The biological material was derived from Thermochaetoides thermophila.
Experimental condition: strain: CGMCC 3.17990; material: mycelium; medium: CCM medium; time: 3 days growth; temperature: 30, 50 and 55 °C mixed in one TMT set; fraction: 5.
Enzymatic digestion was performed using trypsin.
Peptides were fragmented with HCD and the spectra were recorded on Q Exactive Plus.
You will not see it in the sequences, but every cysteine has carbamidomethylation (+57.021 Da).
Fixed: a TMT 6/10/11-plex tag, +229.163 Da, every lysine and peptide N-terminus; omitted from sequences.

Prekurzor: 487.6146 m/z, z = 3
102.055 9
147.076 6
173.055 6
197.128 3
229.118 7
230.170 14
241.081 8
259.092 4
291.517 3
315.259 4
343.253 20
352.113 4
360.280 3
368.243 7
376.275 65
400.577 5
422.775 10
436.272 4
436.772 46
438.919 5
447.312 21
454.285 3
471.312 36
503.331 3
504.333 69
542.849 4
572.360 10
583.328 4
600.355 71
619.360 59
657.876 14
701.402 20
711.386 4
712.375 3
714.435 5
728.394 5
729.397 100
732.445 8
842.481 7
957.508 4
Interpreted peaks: 376.275 -> y1 | 447.312 -> y2 | 504.333 -> y3 | 619.360 -> y4 | 732.445 -> y5 | 343.253 -> b1 | 471.312 -> b2 | 600.355 -> b3 | 729.397 -> b4 | 842.481 -> b5 | 957.508 -> b6 | 714.435 -> y5-H2O | 454.285 -> b2-NH3 | 583.328 -> b3-NH3 | 711.386 -> b4-H2O | 712.375 -> b4-NH3 | 315.259 -> a1 | 572.360 -> a3 | 701.402 -> a4 | 173.055 -> internal DG | 229.118 -> internal LD | 241.081 -> internal EE-H2O | 259.092 -> internal EE | 102.055 -> immonium E | 230.170 -> cleaved tag
Putative peptide: LQEELDGAK
Estimated probability: 99%
Mods: only the fixed ones | Formula: C58[13C]8H111N13[15N]2O21 | Monoisotopic mass: 1459.8288 Da | Mass error: -4.7 ppm | Share of listed intensity explained: 82% | Cleavages seen: 8 of 8 | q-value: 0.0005 | Residues the ladder does not order: none